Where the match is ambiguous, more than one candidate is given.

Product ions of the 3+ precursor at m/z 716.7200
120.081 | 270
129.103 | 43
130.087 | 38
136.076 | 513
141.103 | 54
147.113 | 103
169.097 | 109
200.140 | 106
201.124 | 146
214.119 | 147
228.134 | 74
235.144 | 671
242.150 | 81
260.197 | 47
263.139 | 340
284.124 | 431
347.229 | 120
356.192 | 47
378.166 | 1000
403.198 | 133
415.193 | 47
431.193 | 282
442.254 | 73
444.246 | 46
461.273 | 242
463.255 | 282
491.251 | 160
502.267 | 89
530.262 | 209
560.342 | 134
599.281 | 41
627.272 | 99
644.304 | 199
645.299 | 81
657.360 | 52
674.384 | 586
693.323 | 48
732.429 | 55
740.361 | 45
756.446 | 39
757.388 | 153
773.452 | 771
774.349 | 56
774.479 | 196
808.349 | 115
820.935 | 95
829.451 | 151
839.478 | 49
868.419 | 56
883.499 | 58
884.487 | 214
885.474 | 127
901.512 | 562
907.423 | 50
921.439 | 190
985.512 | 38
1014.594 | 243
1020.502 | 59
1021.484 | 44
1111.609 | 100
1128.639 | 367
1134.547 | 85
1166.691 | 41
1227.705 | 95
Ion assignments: 147.11 y1 +K, 260.20 y2 +I, 347.23 y3 +S, 461.27 y4 +N, 560.34 y5 +V, 674.38 y6 +N, 773.45 y7 +V, 901.51 y8 +Q, 1014.59 y9 +L, 1128.64 y10 +N, 1227.71 y11 +V, 829.45 y15++, 263.14 b2 +YV, 378.17 b3 +D, 491.25 b4 +I, 921.44 b8, 1020.50 b9 +V, 1134.55 b10 +N, 129.10 y1-H2O, 130.09 y1-NH3, 444.25 y4-NH3, 657.36 y6-NH3, 883.50 y8-H2O, 884.49 y8-NH3, 442.25 y8-H2O++, 1111.61 y10-NH3, 820.94 y15-NH3++, 235.14 a2, 463.26 a4, 141.10 int PA-CO, 169.10 int PA, 200.14 int NL-CO, 201.12 int SI, 214.12 int VN, 228.13 int NL, 242.15 int LQ, 284.12 int PAD, 356.19 int NLQ, 415.19 int NVNS, 431.19 int PADF, 530.26 int PADFV, 644.30 int PADFVN, 120.08 imm. F, 136.08 imm. Y
Interpretation: YVDIPADFVNLQVNVNSIK - 99%
Bond coverage: 14 of 18
Protein's organism: Homo sapiens

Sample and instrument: Source species: Homo sapiens. The peptide ions were fragmented by HCD.